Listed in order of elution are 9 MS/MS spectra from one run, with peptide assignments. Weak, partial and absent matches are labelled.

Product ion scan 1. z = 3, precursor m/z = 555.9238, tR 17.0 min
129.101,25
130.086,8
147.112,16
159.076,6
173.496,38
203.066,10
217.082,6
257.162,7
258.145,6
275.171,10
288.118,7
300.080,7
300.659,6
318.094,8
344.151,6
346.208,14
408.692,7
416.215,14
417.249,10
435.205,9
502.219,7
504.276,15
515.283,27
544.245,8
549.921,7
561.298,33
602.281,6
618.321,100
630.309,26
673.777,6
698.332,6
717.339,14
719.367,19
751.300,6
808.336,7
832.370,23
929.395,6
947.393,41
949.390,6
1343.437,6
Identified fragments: 147.112 (y1 +K), 275.171 (y2 +Q), 346.208 (y3 +A), 417.249 (y4 +A), 504.276 (y5 +S), 561.298 (y6 +G), 618.321 (y7 +G), 719.367 (y8 +T), 416.215 (b4), 515.283 (b5 +V), 258.145 (b5^2), 630.309 (b6 +D), 717.339 (b7 +S), 832.370 (b8 +D), 947.393 (b9 +D), 129.101 (y1-18), 130.086 (y1-17), 257.162 (y2-18), 300.659 (y7-18^2), 408.692 (y9-18^2), 549.921 (prec-18^3), 159.076 (SA internal), 203.066 (DS internal), 217.082 (DT internal), 288.118 (SAE internal), 300.080 (DSD-18 internal), 318.094 (DSD internal)
Peptide: KSAEVDSDDTGGSAAQK [99%]

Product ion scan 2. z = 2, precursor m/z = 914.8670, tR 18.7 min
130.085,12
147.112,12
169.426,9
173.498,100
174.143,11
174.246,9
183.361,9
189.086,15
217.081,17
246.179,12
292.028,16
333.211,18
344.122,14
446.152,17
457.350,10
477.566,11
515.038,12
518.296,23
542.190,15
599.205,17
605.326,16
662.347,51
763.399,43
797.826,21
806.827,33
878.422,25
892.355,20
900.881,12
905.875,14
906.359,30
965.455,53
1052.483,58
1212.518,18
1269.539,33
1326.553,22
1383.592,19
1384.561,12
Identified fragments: 147.112 (y1 +K), 246.179 (y2 +V), 333.211 (y3 +S), 518.296 (y6 +GGA), 605.326 (y7 +S), 662.347 (y8 +G), 763.399 (y9 +T), 878.422 (y10 +D), 965.455 (y11 +S), 1052.483 (y12 +S), 1212.518 (y13 +C[Carbamidomethyl]), 1269.539 (y14 +G), 1326.553 (y15 +G), 1383.592 (y16 +G), 806.827 (y19^2 +GGD), 217.081 (b2 +SE), 446.152 (b5 +GGD), 130.085 (y1-17), 797.826 (y19-18^2), 542.190 (b7-18), 599.205 (b8-18), 189.086 (a2), 905.875 (prec-18^2), 906.359 (prec-17^2)
Peptide: SEGGDGGGC[Carbamidomethyl]SSDTGSGGASVK [99%]

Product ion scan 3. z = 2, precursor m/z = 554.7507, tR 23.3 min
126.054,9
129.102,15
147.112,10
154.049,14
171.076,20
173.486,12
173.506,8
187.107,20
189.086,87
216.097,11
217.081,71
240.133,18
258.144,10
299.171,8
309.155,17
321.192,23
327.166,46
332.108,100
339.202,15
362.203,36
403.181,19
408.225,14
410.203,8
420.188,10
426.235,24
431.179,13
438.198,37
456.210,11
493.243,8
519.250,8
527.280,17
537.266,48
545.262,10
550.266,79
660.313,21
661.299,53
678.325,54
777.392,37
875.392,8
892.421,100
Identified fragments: 147.112 (y1 +K), 362.203 (y3 +SQ), 493.243 (y4 +M), 550.266 (y5 +G), 678.325 (y6 +Q), 777.392 (y7 +V), 892.421 (y8 +D), 217.081 (b2 +SE), 332.108 (b3 +D), 431.179 (b4 +V), 129.102 (y1-18), 258.144 (y2-17), 660.313 (y6-18), 661.299 (y6-17), 875.392 (y8-17), 438.198 (y8-17^2), 189.086 (a2), 403.181 (a4), 216.097 (SQ internal)
Peptide: SEDVQGMSQK [99%]

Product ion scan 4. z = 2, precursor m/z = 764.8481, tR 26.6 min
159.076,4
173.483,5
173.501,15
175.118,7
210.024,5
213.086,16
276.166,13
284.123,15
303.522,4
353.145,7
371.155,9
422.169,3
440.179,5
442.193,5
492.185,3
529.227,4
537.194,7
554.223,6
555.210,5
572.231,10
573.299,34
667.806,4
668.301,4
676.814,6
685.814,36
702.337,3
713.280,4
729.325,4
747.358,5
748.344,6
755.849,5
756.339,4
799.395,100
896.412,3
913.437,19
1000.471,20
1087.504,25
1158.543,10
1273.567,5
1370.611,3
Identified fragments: 175.118 (y1 +R), 276.166 (y2 +T), 573.299 (y5 +PAE), 702.337 (y6 +E), 799.395 (y7 +P), 913.437 (y8 +N), 1000.471 (y9 +S), 1087.504 (y10 +S), 1158.543 (y11 +A), 1273.567 (y12 +D), 1370.611 (y13 +P), 685.814 (y13^2), 729.325 (y14^2 +S), 159.076 (b2 +AS), 371.155 (b4 +PD), 442.193 (b5 +A), 529.227 (b6 +S), 896.412 (y8-17), 676.814 (y13-18^2), 353.145 (b4-18), 713.280 (b8-17), 755.849 (prec-18^2), 756.339 (prec-17^2), 213.086 (PD internal), 284.123 (PDA internal), 572.231 (PDASSN internal)
Peptide: ASPDASSNPEPAETR [99%]

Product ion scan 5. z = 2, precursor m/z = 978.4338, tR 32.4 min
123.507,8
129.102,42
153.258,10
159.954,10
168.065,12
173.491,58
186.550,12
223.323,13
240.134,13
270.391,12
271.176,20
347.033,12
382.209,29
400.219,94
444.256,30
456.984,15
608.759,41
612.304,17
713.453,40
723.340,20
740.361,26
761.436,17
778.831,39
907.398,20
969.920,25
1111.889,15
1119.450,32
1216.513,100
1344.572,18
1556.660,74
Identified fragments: 444.256 (y4), 1119.450 (y9), 1216.513 (y10 +P), 608.759 (y10^2), 1344.572 (y11 +Q), 1556.660 (y13 +PD), 778.831 (y13^2), 907.398 (y15^2 +KE), 271.176 (b3 +AAK), 400.219 (b4 +E), 612.304 (b6 +PD), 740.361 (b7 +Q), 382.209 (b4-18), 723.340 (b7-17), 969.920 (prec-17^2)
Peptide: AAKEPDQPPC[Carbamidomethyl]C[Carbamidomethyl]EEPTAR [90%]

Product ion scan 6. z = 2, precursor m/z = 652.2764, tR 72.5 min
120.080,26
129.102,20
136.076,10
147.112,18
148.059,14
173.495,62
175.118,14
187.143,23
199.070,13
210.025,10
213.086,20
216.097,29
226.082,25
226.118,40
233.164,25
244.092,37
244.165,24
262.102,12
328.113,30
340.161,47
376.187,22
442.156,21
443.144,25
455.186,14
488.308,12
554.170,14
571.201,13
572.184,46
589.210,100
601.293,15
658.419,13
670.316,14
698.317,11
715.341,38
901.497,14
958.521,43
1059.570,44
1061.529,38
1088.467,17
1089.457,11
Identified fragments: 148.059 (y1 +E), 262.102 (y2 +N), 589.210 (y5 +PDD), 376.187 (b3 +IFD), 601.293 (b5 +PQ), 715.341 (b6 +N), 244.092 (y2-18), 571.201 (y5-18), 572.184 (y5-17), 698.317 (b6-17), 233.164 (a2), 328.113 (PDD internal), 340.161 (PQN internal), 442.156 (NPDD internal), 455.186 (DPQN internal), 120.080 (imm(F))
Peptide: IFDPQNPDDNE [99%]

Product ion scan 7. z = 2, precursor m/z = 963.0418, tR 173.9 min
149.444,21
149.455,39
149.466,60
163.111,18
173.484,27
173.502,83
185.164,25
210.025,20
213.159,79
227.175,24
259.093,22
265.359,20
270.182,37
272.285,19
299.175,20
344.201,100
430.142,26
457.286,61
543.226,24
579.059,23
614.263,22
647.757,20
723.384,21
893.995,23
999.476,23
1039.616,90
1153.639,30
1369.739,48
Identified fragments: 1039.616 (y11), 1153.639 (y12 +N), 1369.739 (y14 +SE), 213.159 (b2 +IV), 344.201 (b3 +M), 457.286 (b4 +L), 185.164 (a2), 227.175 (LL internal)
Peptide: IVMLVSENPLLADAAALGK [90%]

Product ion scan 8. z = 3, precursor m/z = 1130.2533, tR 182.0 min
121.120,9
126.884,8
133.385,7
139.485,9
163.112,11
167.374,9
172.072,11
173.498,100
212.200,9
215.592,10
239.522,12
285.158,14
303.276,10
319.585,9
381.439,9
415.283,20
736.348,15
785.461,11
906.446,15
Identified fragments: 736.348 (y8), 906.446 (y10 +AV), 172.072 (b2 +GN), 285.158 (b3 +I)
Peptide: GNIQLTNSAISDALKEIDSSVLNVAVTGETGSGK [60%]; alternatively none of these [40%]

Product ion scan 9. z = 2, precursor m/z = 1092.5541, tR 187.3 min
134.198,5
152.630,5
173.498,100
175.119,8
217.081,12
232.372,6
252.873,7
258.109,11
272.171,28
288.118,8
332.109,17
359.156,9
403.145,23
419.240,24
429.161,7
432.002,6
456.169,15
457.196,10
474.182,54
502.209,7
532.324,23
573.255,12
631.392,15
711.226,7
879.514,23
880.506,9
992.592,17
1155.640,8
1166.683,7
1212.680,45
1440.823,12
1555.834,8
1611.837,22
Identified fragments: 175.119 (y1 +R), 272.171 (y2 +P), 419.240 (y3 +F), 532.324 (y4 +L), 631.392 (y5 +V), 879.514 (y7 +TF), 992.592 (y8 +I), 1212.680 (y10 +GY), 1611.837 (y14), 217.081 (b2 +DT), 332.109 (b3 +D), 403.145 (b4 +A), 474.182 (b5 +A), 573.255 (b6 +V), 456.169 (b5-18), 258.109 (DAA internal), 288.118 (TDA internal), 359.156 (TDAA internal)
Peptide: DTDAAVGDNIGYITFVLFPR [99%]

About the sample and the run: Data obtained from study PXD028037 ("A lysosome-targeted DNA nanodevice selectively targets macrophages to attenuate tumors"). Origin (species): Mus musculus. The study asks why tumor-associated macrophages cross-present antigens poorly, linking this to hyperactive lysosomal cysteine protease activity, and tests a lysosome-targeted DNA nanodevice (E64-DNA) that inhibits these proteases in mouse tumor models. Proteomics compared whole-cell lysates of M1 and M2 bone marrow-derived macrophages and sorted M1-like and M2-like tumor-associated macrophages. The digestion used trypsin. Peptides were fragmented with HCD and the spectra were recorded on Orbitrap Fusion Lumos.